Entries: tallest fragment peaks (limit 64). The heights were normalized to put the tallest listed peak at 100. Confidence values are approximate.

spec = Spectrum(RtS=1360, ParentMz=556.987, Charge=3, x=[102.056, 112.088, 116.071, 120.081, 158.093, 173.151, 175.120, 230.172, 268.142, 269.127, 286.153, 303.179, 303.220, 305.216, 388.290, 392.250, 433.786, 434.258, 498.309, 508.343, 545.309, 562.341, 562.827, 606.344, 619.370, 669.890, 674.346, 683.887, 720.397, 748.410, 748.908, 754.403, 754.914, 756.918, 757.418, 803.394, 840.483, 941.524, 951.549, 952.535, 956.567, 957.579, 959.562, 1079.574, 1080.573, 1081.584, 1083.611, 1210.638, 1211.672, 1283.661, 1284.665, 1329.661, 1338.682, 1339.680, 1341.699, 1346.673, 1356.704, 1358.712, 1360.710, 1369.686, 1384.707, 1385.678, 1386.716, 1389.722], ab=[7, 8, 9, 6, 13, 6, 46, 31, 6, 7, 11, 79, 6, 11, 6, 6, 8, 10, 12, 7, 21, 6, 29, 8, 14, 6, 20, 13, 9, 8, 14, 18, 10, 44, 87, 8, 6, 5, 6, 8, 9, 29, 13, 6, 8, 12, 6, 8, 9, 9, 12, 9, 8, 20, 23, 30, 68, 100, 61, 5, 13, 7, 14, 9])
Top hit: (+304.21)-EK(+304.21)EELEQR (prob. 99%)
Chemical formula: C59[13C]14H123N15[15N]4O24 | Monoisotopic mass: 1667.9339 Da | Cleavages seen: 7 of 7 | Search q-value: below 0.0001 | Protein match: Eukaryotic translation initiation factor 3 subunit A (Eif3a, P23116) | Protein positions: 590-597 | Taxon: Mus musculus | Observed mass: 1667.939 Da | Residues the ladder does not order: none
Assigned peaks: 102.06 immonium E | 112.09 immonium R-NH3 | 158.09 y1-NH3 | 175.12 y1 | 286.15 y2-NH3 | 303.18 y2 | 305.22 tag ion | 433.79 b2^2 | 434.26 b1 | 498.31 b3^2 | 545.31 y4 | 562.83 b4^2 | 619.37 b5^2 | 674.35 y5 | 683.89 b6^2 | 803.39 y6

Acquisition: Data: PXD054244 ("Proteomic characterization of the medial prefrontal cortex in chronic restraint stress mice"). The biological source of the sample is Mus musculus. Chronic restraint stress was used to model depression in mice, and proteins of the medial prefrontal cortex were compared between stressed and control mice by TMT-labelled quantitative proteomics. Differential proteins were analysed for functional enrichment, pointing to synaptic function, autophagy and Wnt2b/beta-catenin signalling. Medial prefrontal cortex lysed in SDS buffer with protease inhibitors, reduced with DTT, alkylated with iodoacetamide, acetone precipitated, digested, TMT labelled; LC-MS/MS on Orbitrap Fusion Lumos. The peptides result from digestion with trypsin. The mass spectrometer used for acquisition was Orbitrap Fusion Lumos.